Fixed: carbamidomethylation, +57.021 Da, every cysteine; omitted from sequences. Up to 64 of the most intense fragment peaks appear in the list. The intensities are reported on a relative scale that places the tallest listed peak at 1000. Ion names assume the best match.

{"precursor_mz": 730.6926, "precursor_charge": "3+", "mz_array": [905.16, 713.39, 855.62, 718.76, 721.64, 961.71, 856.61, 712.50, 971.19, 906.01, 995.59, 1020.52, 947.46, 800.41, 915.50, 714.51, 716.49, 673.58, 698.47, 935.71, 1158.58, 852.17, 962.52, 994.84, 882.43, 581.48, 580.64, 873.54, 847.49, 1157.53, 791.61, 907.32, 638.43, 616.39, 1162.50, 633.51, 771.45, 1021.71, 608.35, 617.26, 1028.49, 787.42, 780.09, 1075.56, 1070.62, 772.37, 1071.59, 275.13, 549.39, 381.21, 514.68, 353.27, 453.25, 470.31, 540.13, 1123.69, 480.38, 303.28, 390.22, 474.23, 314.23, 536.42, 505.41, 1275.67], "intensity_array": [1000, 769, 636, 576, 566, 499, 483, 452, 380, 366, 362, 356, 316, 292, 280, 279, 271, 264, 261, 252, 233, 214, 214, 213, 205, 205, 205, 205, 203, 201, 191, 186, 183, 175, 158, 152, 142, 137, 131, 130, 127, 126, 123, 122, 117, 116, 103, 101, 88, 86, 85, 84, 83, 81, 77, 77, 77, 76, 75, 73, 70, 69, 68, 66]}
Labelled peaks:
y2 +YK[+4.0251]	314.23
y6	800.41
y7 +F	947.46
y7(2+)	474.23
y8 +Q	1075.56
y9 +S	1162.50
y10 +L	1275.67
y10(2+)	638.43
y14(2+)	852.17
b6	716.49
b8 +AQ	915.50
b9 +L	1028.49
b9(2+)	514.68
b15(2+)	882.43
b17(2+) +LY	1020.52
b4-H2O	470.31
b10-H2O(2+)	549.39
b15-H2O(2+)	873.54
b7 or y13(2+)	787.42
Sequences that fit:
#1 EVMQEVAQLSQFDEELYK[+4.0251] (firm)
PTMs: a SILAC label on K18
Chemical formula: C96H144[2H]4N22O34S
Calculated monoisotopic mass: 2189.0500 Da
Matched intensity: 23%
Cleavages seen: 10 of 17
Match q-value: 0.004
Measured neutral mass: 2189.056 Da
Residues the ladder does not order: E1-Q4, E5-V6, A7-Q8, D13-E15

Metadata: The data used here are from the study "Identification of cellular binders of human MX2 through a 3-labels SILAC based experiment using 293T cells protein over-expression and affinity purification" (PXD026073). The sample is from Homo sapiens. Experimental condition: strain: 293T; material: cell lysate; extract: streptavidin affinity purification. Peptides were produced with trypsin as the protease. Acquisition was done on LTQ Orbitrap Velos. Fragments were measured at unit resolution, so match them within 0.5 m/z.